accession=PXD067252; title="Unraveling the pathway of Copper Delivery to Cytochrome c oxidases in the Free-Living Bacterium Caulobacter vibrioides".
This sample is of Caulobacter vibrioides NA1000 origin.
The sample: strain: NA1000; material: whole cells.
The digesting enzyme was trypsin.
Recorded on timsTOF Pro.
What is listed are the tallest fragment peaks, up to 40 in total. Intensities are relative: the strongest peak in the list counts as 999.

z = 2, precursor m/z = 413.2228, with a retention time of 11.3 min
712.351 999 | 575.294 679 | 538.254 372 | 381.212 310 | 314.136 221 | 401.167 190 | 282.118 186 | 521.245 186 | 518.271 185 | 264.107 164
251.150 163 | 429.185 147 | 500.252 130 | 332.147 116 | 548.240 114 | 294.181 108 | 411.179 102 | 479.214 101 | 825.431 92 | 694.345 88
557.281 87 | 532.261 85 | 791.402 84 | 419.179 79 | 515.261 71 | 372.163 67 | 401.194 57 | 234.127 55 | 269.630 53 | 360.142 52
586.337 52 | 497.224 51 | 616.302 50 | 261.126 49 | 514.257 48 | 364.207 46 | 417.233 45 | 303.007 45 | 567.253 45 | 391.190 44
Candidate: LHGHSFK
P(correct): 99%
Modifications: none | Formula: C38H56N12O9 | Mass error: +2.1 ppm | Bond coverage: 5 of 6 | From protein: 6-carboxy-5,6,7,8-tetrahydropterin synthase (CCNA_03260, A0A0H3CB73)
Ions assigned: 294.181 [y2] | 381.212 [y3] | 518.271 [y4] | 575.294 [y5] | 712.351 [y6] | 251.150 [b2] | 532.261 [b5] | 557.281 [y5-H2O] | 694.345 [y6-H2O] | 825.431 [precursor] | 264.107 [int(GHS-H2O)] | 282.118 [int(GHS)] | 332.147 [int(HGH)] | 372.163 [int(HSF)] | 419.179 [int(HGHS)] | 429.185 [int(GHSF)]